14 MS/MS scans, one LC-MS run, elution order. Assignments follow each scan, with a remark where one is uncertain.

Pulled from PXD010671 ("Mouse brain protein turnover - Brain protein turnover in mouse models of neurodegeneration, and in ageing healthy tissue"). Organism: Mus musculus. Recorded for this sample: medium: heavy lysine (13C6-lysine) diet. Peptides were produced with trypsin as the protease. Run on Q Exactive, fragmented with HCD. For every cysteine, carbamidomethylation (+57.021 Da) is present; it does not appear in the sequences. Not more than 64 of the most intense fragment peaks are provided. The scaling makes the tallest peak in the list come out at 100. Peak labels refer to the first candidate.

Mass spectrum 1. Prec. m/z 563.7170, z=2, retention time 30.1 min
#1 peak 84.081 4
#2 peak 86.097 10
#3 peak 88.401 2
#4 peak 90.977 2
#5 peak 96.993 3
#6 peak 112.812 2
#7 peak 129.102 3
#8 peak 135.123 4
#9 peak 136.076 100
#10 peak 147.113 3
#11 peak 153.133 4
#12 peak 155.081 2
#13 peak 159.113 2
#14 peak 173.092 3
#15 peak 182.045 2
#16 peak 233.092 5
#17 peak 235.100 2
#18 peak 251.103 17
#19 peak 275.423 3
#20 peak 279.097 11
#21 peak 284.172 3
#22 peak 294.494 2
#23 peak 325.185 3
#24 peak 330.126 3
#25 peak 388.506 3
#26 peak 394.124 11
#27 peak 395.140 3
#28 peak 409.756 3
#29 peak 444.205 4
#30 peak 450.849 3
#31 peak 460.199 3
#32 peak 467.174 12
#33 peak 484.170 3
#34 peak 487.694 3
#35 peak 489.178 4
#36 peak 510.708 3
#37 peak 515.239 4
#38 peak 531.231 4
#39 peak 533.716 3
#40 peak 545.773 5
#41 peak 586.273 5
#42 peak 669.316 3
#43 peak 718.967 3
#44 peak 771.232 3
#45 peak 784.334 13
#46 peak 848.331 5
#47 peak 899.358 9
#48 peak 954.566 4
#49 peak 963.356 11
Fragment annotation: y(1) at 153.133; y(2) at 284.172; y(3) at 444.205; y(4) at 515.239; y(5) at 586.273; y(7) at 848.331; y(8) at 963.356; b(2) at 279.097; b(3) at 394.124; y(1)-H2O at 135.123; y(6)-CH4SO at 669.316; y(7)-CH4SO at 784.334; a(2) at 251.103; Y immonium at 136.076
Best hit: YDDM[+15.9949]AACMK[+6.0201] - 0.99

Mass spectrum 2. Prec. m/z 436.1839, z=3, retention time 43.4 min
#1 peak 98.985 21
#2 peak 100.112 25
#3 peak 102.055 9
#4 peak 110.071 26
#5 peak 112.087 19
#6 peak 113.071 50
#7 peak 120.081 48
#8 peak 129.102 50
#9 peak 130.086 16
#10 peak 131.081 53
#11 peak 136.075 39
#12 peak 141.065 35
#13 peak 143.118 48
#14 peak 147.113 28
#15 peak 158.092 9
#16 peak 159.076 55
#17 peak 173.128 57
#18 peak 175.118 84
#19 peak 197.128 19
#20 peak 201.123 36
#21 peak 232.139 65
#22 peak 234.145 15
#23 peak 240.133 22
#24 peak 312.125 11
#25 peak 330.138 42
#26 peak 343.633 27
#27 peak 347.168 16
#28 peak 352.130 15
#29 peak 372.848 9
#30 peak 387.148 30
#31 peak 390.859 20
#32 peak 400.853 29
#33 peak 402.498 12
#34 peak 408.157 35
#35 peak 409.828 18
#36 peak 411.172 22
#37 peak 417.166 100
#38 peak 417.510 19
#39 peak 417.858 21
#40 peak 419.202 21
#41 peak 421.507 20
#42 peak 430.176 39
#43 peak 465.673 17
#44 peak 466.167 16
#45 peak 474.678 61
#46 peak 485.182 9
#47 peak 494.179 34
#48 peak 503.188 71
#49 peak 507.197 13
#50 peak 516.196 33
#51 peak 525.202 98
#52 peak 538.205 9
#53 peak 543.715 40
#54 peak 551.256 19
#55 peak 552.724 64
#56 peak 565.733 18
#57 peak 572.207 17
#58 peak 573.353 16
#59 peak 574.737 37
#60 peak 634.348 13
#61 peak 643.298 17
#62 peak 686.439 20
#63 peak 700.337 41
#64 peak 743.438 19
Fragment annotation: nothing assigned
Best hit: unassigned

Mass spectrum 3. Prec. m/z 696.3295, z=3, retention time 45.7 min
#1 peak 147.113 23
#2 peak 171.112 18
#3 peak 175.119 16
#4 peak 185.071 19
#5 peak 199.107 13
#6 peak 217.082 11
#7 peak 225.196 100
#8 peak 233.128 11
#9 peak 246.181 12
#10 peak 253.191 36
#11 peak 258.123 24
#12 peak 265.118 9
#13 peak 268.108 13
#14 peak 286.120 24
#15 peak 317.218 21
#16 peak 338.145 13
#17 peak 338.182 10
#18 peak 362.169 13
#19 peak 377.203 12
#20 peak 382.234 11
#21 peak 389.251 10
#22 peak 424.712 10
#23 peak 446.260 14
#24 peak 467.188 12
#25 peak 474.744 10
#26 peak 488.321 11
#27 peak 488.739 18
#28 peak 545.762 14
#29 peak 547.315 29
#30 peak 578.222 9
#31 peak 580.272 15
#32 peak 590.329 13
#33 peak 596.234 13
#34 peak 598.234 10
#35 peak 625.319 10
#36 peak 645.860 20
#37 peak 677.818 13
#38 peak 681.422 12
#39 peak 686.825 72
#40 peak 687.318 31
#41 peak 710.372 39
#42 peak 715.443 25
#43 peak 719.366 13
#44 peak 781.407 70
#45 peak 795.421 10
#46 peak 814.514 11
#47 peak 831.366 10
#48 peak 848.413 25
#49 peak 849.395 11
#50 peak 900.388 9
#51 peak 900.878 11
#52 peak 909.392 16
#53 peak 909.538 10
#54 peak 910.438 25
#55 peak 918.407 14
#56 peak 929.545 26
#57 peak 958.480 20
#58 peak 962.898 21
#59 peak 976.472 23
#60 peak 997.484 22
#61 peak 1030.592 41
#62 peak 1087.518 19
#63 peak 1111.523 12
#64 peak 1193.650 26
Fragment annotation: y(1) at 147.113; y(2) at 246.181; y(3) at 317.218; y(4) at 446.260; y(6) at 710.372; y(7) at 781.407; y(9) at 997.484; y(10) at 1111.523; b(2) at 253.191; b(3) at 382.234; b(5) at 590.329; b(6) at 719.366; b(7) at 848.413; b(7)^2+ at 424.712; b(8) at 976.472; b(8)^2+ at 488.739; b(9)^2+ at 545.762; y(16)-NH3^2+ at 909.392; b(10)-H2O^2+ at 580.272; a(2) at 225.196; int. AV at 171.112; int. SE at 217.082; int. YT at 265.118; int. EAH at 338.145; int. EAHE at 467.188
Best hit: [+26.0157]-LLEAHEEQNSEAYTEAVK - 0.85

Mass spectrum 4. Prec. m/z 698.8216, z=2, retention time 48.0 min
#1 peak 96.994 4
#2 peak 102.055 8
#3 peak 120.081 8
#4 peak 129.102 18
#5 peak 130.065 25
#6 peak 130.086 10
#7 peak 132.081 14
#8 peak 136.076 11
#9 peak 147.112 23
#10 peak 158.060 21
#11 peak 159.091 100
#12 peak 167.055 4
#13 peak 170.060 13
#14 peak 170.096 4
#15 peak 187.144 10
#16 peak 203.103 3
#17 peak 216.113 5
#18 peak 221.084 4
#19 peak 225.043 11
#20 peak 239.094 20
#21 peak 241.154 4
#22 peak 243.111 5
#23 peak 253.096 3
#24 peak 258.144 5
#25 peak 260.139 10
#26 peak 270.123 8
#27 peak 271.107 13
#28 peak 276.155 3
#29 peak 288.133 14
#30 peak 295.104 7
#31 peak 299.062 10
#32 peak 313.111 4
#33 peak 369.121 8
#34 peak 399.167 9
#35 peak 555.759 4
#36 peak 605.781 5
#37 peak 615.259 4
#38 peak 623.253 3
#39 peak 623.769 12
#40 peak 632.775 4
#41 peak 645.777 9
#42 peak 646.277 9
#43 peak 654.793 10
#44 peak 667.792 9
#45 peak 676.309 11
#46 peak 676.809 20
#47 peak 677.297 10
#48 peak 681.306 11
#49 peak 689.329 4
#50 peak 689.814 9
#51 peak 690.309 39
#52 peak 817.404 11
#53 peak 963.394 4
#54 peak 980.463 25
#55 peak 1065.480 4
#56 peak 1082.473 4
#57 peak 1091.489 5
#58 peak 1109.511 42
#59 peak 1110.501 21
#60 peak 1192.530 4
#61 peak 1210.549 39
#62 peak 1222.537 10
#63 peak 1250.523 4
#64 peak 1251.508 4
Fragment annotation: y(1) at 147.112; y(7) at 817.404; y(8) at 980.463; y(9) at 1109.511; y(10) at 1210.549; y(10)^2+ at 605.781; b(2) at 288.133; b(10) at 1250.523; y(1)-H2O at 129.102; y(1)-NH3 at 130.086; y(9)-H2O at 1091.489; y(10)-H2O at 1192.530; b(2)-H2O at 270.123; b(3)-H2O at 399.167; a(2) at 260.139; a(10) at 1222.537; precursor-H2O^2+ at 689.814; precursor-NH3^2+ at 690.309; E immonium at 102.055; F immonium at 120.081; Y immonium at 136.076; W immonium at 159.091
Best hit: WTEYGLTFTEK with a sodium ion in place of a proton (+21.982 Da) (unlocalised) - 0.90

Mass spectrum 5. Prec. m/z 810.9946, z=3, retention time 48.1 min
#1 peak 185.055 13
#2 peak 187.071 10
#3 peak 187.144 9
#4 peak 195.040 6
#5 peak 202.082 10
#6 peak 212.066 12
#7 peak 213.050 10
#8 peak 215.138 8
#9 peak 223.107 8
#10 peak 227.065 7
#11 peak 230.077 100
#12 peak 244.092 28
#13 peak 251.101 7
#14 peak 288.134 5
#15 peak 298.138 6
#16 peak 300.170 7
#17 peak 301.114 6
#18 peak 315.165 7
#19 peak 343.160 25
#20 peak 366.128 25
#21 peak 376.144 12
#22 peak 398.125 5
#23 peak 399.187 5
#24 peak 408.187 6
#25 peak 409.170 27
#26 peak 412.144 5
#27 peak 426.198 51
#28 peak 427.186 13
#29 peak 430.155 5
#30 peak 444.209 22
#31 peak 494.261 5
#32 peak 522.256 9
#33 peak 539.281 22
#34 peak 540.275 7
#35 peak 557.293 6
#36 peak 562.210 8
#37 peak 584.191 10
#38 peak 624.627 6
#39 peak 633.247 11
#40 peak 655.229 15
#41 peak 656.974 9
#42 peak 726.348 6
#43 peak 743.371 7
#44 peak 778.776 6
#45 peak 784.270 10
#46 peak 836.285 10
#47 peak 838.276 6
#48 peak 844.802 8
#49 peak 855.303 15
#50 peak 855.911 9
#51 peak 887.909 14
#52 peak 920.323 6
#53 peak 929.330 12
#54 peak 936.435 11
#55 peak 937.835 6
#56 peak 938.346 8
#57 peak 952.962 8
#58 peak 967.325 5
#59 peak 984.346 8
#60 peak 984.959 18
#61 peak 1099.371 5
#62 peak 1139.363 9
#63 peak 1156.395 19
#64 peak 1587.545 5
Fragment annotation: y(4) at 376.144; y(6) at 562.210; y(7) at 633.247; y(8) at 784.270; y(9) at 855.303; y(10) at 984.346; y(11) at 1099.371; y(12) at 1156.395; y(16) at 1587.545; b(2) at 230.077; b(3) at 343.160; b(4) at 444.209; b(5) at 557.293; b(6) at 743.371; y(2)-H2O at 244.092; y(3)-H2O at 301.114; y(9)-NH3 at 838.276; y(10)-NH3 at 967.325; y(12)-NH3 at 1139.363; b(2)-H2O at 212.066; b(2)-NH3 at 213.050; b(4)-H2O at 426.198; b(4)-NH3 at 427.186; b(5)-H2O at 539.281; b(6)-NH3 at 726.348; a(2) at 202.082; a(3) at 315.165; int. GE at 187.071; int. LT-CO at 187.144; int. LT at 215.138; int. WT at 288.134; int. LW at 300.170; int. QGDE at 430.155
Best hit: DNLTLWTSDTQGDEAEAGEGGEN with a sodium ion in place of a proton (+21.982 Da) (unlocalised) - 0.90

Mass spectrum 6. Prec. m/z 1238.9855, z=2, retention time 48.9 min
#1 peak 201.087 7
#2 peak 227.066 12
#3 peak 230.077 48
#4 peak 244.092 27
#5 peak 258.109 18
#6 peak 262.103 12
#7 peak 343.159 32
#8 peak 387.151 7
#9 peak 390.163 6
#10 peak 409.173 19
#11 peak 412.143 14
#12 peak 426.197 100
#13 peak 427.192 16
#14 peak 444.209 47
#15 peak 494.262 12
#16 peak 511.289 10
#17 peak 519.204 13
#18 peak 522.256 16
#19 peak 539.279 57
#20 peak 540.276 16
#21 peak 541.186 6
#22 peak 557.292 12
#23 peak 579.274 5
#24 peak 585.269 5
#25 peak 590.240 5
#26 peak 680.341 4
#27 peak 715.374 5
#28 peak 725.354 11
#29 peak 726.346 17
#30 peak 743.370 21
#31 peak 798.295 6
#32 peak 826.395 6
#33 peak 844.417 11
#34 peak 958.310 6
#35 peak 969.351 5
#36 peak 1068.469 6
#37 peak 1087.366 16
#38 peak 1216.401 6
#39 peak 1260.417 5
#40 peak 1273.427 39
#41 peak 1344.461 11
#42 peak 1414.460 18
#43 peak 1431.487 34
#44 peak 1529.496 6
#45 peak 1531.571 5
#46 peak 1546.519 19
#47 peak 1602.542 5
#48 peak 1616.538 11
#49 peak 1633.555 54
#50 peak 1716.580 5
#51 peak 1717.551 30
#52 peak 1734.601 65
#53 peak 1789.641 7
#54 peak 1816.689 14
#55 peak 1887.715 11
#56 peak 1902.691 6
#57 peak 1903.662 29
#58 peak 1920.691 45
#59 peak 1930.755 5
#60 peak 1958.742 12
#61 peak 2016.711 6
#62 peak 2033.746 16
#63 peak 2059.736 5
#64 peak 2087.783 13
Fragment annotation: y(2) at 262.103; y(4) at 390.163; y(5) at 519.204; y(6) at 590.240; y(8) at 798.295; y(9) at 958.310; y(10) at 1087.366; y(11) at 1216.401; y(12) at 1273.427; y(13) at 1344.461; y(14) at 1431.487; y(15) at 1546.519; y(16) at 1633.555; y(17) at 1734.601; y(18) at 1920.691; y(19) at 2033.746; b(2) at 230.077; b(3) at 343.159; b(4) at 444.209; b(5) at 557.292; b(6) at 743.370; b(7) at 844.417; b(16) at 1816.689; b(17) at 1887.715; b(18) at 1958.742; b(19) at 2087.783; y(2)-H2O at 244.092; y(14)-NH3 at 1414.460; y(15)-NH3 at 1529.496; y(16)-NH3 at 1616.538; y(17)-H2O at 1716.580; y(17)-NH3 at 1717.551; y(18)-H2O at 1902.691; y(18)-NH3 at 1903.662; y(19)-NH3 at 2016.711; b(4)-H2O at 426.197; b(5)-H2O at 539.279; b(6)-H2O at 725.354; b(6)-NH3 at 726.346; b(7)-H2O at 826.395; a(6) at 715.374; int. AE at 201.087; int. AGE at 258.109; int. AGEE at 387.151
Best hit: DNLTLWTSDSAGEECDAAEGAEN with a sodium ion in place of a proton (+21.982 Da) (unlocalised) - 0.90

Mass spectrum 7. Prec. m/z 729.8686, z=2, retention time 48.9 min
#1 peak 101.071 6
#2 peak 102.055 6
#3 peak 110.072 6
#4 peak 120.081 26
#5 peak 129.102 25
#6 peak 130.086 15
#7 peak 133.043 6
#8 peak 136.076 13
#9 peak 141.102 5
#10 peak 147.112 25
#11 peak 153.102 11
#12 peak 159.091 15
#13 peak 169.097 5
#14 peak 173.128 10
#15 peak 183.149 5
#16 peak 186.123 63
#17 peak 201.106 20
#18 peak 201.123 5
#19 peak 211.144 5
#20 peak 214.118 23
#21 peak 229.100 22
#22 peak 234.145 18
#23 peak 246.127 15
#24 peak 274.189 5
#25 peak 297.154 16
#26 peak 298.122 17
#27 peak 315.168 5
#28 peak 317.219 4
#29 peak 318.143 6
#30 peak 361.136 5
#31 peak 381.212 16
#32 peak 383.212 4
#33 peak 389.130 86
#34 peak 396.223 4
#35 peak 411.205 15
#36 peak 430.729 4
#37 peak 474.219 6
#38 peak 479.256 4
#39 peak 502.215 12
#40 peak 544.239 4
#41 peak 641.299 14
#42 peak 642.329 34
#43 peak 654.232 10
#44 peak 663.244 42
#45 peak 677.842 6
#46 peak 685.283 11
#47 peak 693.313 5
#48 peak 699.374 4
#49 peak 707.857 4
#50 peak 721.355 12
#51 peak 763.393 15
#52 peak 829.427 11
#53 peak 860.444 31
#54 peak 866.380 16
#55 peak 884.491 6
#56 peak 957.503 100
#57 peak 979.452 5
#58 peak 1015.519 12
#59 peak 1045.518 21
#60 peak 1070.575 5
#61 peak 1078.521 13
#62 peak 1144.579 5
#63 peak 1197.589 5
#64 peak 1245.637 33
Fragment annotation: y(1) at 147.112; y(2) at 234.145; y(3) at 381.212; y(7) at 829.427; y(9) at 1045.518; y(10) at 1144.579; y(11) at 1245.637; b(2) at 214.118; b(3) at 315.168; b(8) at 866.380; b(9) at 979.452; b(10) at 1078.521; y(1)-H2O at 129.102; y(1)-NH3 at 130.086; b(3)-H2O at 297.154; b(4)-H2O at 396.223; a(2) at 186.123; precursor-NH3^2+ at 721.355; F immonium at 120.081
Best hit: NVTVTDVDIVFSK and a sodium ion in place of a proton (+21.982 Da), position not fixed by the fragments - 0.90

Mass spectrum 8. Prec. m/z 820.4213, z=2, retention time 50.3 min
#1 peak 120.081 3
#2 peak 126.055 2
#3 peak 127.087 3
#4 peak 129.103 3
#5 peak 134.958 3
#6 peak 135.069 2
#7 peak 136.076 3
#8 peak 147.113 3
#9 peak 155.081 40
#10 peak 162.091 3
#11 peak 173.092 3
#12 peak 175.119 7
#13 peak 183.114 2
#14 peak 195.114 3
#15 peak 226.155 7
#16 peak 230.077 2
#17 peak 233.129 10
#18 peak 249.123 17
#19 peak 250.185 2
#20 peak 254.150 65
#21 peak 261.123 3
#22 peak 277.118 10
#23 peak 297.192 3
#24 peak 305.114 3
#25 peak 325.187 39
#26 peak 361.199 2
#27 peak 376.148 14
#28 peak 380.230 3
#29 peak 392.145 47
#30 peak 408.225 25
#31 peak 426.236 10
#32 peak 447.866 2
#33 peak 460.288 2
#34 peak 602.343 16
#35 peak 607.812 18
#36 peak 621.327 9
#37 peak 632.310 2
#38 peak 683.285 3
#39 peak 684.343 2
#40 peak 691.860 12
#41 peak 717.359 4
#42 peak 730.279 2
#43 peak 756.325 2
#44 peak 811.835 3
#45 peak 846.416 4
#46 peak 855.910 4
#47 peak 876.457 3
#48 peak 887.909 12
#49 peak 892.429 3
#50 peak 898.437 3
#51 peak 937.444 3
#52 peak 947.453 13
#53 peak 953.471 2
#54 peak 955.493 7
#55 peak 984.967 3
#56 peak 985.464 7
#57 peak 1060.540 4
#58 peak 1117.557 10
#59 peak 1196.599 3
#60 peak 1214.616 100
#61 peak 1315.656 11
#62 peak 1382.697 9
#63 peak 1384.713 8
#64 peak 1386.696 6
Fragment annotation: y(1) at 175.119; y(2) at 361.199; y(4) at 602.343; y(5) at 717.359; y(6) at 846.416; y(7) at 947.453; y(8) at 1060.540; y(9) at 1117.557; y(10) at 1214.616; y(10)^2+ at 607.812; y(11) at 1315.656; y(12) at 1386.696; b(2) at 155.081; b(3) at 254.150; b(4) at 325.187; b(5) at 426.236; y(10)-H2O at 1196.599; b(5)-H2O at 408.225; a(2) at 127.087; a(3) at 226.155; a(4) at 297.192; int. AT at 173.092
Best hit: [+26.0157]-AGVATPGLTEDQLWR - 0.90

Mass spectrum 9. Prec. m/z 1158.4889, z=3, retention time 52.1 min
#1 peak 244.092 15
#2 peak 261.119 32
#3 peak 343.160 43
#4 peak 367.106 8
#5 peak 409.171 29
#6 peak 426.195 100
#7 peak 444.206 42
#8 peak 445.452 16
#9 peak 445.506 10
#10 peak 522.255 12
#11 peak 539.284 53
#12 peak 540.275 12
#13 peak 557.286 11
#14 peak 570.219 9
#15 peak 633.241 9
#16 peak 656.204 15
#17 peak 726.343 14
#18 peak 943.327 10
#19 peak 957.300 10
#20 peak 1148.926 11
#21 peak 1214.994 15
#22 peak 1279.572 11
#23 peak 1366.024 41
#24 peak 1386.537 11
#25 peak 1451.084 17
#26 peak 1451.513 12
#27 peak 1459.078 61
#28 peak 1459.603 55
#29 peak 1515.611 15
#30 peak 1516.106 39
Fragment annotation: y(2) at 261.119; y(5) at 656.204; y(24)^2+ at 1366.024; y(25)^2+ at 1459.078; y(26)^2+ at 1515.611; b(3) at 343.160; b(4) at 444.206; b(5) at 557.286; y(2)-NH3 at 244.092; b(4)-H2O at 426.195; b(5)-H2O at 539.284; b(5)-NH3 at 540.275; b(6)-NH3 at 726.343; b(13)-H2O at 1459.603; y(26)^2+ iso1 at 1516.106
Best hit: DNLTLWTSDMQGDGEEQNKEALQDVEDENQ with a sodium ion in place of a proton (+21.982 Da) (unlocalised) - 0.40

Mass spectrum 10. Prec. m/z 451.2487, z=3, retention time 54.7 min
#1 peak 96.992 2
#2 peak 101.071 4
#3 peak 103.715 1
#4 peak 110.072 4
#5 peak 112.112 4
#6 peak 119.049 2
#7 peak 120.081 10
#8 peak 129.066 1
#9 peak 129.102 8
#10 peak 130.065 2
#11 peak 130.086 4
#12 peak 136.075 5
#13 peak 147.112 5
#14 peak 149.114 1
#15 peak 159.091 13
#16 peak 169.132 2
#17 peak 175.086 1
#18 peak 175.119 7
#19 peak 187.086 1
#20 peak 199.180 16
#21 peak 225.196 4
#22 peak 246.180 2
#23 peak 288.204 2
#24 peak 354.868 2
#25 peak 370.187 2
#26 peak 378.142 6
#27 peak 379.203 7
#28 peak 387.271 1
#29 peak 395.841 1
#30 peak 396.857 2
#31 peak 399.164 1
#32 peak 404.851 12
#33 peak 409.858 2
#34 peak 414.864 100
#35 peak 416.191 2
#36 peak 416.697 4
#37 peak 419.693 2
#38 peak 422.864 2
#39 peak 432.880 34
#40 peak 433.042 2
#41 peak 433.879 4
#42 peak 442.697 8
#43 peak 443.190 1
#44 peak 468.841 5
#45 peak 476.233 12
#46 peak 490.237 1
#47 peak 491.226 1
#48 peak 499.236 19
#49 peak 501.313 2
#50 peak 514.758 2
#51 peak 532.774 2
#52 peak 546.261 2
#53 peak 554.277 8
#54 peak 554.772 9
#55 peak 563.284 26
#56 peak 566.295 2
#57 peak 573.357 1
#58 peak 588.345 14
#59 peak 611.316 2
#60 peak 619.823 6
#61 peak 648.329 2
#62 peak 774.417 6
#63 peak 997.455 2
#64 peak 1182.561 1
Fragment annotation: y(1) at 147.112; y(8)^2+ at 514.758; y(9)^2+ at 563.284; y(10)^2+ at 619.823; y(1)-H2O at 129.102; y(1)-NH3 at 130.086; y(9)-H2O^2+ at 554.277; y(9)-NH3^2+ at 554.772; y(10)-NH3^2+ at 611.316; a(2) at 199.180; Q immonium at 101.071; F immonium at 120.081
Best hit: LLPVQENFLLK with a calcium ion in place of two protons (+37.947 Da); the site is not settled - 0.40

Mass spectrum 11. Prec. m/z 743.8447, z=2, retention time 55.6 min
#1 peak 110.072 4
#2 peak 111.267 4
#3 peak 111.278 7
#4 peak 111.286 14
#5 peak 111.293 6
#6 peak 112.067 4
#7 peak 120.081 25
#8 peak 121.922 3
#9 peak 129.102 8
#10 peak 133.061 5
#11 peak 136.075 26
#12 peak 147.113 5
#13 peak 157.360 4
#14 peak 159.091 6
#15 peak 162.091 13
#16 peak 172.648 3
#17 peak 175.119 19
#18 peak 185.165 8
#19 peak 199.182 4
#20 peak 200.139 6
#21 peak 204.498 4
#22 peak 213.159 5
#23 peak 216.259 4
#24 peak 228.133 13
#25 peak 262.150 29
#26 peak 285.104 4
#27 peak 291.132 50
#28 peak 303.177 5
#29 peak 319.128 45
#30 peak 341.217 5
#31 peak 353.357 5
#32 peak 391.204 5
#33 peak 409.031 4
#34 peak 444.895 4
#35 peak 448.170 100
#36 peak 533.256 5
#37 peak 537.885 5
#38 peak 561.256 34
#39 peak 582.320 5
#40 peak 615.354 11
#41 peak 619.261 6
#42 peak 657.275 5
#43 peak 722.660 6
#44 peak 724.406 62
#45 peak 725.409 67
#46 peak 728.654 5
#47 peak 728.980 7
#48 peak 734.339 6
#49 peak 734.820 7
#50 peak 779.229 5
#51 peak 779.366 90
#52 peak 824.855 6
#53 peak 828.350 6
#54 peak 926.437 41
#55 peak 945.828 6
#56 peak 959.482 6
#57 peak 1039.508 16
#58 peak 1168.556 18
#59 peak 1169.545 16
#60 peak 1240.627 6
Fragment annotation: y(1) at 175.119; y(2) at 262.150; y(7) at 779.366; y(8) at 926.437; y(9) at 1039.508; y(10) at 1168.556; b(2) at 319.128; b(3) at 448.170; b(4) at 561.256; a(1) at 162.091; a(2) at 291.132; a(4) at 533.256; F immonium at 120.081; Y immonium at 136.075
Best hit: [+26.0157]-YEELFPAFSDSR - 0.85

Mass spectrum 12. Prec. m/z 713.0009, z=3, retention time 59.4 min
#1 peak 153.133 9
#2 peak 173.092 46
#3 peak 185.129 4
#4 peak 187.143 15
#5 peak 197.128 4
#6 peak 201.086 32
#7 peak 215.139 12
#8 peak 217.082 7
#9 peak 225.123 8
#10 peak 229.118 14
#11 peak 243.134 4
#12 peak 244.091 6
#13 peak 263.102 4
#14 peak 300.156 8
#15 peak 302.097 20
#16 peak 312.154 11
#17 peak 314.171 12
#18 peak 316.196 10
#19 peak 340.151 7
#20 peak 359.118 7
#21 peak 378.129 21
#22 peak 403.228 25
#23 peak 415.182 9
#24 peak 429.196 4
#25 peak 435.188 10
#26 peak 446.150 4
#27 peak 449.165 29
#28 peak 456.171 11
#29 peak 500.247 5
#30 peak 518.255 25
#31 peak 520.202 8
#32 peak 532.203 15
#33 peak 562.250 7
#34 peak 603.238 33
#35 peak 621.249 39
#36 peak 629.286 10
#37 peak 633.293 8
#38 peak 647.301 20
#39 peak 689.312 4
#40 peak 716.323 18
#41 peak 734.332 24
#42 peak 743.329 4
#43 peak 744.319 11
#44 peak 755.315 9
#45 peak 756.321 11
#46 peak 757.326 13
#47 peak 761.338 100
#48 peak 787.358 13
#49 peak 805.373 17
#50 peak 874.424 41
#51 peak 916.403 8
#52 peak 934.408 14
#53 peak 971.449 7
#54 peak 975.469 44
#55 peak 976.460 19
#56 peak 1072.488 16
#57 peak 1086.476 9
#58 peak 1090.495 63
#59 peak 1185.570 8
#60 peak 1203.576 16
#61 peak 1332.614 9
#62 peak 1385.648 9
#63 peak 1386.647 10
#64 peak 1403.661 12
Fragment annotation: y(1) at 153.133; y(2) at 316.196; y(3) at 403.228; y(4) at 518.255; y(5) at 647.301; y(6) at 761.338; y(7) at 874.424; y(8) at 975.469; y(9) at 1090.495; y(10) at 1203.576; y(11) at 1332.614; y(12) at 1403.661; b(2) at 173.092; b(4) at 435.188; b(6) at 621.249; b(7) at 734.332; b(8) at 805.373; b(9) at 934.408; y(4)-H2O at 500.247; y(5)-H2O at 629.286; y(6)-H2O at 743.329; y(6)-NH3 at 744.319; y(7)-NH3^2+ at 429.196; y(9)-H2O at 1072.488; y(10)-H2O at 1185.570; y(12)-H2O at 1385.648; y(12)-NH3 at 1386.647; b(5)-H2O at 532.203; b(6)-H2O at 603.238; b(7)-H2O at 716.323; b(8)-H2O at 787.358; b(9)-H2O at 916.403; int. AI at 185.129; int. TL-CO at 187.143; int. TL-H2O at 197.128; int. AE at 201.086; int. TL at 215.139; int. DT at 217.082; int. EL-H2O at 225.123; int. LD at 229.118; int. EL at 243.134; int. NE at 244.091; int. FD at 263.102; int. DAI at 300.156; int. DDA at 302.097; int. IAE at 314.171; int. NED at 359.118; int. FDD at 378.129; int. DDAI at 415.182; int. NEDS at 446.150; int. AFDD at 449.165
Best hit: TAFDDAIAELDTLNEDSYK[+6.0201] - 0.99

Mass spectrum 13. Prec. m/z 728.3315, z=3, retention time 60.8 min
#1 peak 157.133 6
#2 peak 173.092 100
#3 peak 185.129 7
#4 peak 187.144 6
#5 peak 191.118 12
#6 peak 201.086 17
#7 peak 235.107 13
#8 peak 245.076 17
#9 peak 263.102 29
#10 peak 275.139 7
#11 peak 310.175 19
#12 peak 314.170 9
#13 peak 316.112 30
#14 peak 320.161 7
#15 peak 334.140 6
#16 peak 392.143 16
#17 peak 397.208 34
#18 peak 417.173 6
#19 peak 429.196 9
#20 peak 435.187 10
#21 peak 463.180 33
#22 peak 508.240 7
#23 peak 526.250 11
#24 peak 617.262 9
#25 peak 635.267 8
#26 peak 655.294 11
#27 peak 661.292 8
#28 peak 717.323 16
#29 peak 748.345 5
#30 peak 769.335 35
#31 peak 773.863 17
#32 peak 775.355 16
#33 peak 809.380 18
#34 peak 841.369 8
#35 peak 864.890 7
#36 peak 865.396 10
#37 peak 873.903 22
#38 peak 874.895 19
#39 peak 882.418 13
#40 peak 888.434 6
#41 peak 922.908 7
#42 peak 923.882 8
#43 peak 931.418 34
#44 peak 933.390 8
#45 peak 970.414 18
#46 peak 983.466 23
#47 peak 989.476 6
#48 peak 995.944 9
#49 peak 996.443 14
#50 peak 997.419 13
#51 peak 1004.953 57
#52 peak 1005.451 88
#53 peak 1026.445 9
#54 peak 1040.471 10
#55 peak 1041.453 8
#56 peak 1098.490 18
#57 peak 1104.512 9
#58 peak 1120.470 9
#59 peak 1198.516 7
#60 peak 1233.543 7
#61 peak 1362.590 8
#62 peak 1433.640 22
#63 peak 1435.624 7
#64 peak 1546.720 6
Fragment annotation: y(2) at 310.175; y(3) at 397.208; y(4) at 526.250; y(5) at 655.294; y(6) at 769.335; y(7) at 882.418; y(8) at 983.466; y(9) at 1098.490; y(12) at 1435.624; y(15)^2+ at 874.895; y(18)^2+ at 1041.453; b(2) at 173.092; b(3) at 320.161; b(4) at 435.187; b(6) at 635.267; b(7) at 748.345; y(4)-H2O at 508.240; y(7)-NH3 at 865.396; y(16)-NH3^2+ at 923.882; y(17)-NH3^2+ at 997.419; b(4)-H2O at 417.173; b(6)-H2O at 617.262; int. EAI at 314.170; int. DEA at 316.112; int. AFD at 334.140; int. FDE at 392.143; int. DEAI at 429.196; int. AFDE at 463.180
Best hit: TAFDEAIAELDTLNEESYK, carrying an aluminium ion in place of three protons (+23.958 Da) at an undetermined site - 0.90

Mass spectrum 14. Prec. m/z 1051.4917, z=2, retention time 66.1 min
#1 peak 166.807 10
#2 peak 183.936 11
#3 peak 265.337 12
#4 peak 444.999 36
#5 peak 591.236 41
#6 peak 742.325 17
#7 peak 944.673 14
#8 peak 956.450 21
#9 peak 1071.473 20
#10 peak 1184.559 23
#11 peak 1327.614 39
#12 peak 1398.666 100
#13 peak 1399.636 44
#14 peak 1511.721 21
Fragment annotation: y(6) at 742.325; y(8) at 956.450; y(9) at 1071.473; y(10) at 1184.559; y(11) at 1327.614; y(12) at 1398.666; y(13) at 1511.721; b(6) at 591.236
Best hit: AAFDDAIAE[+14.0157]LDTLSEESYK - 0.40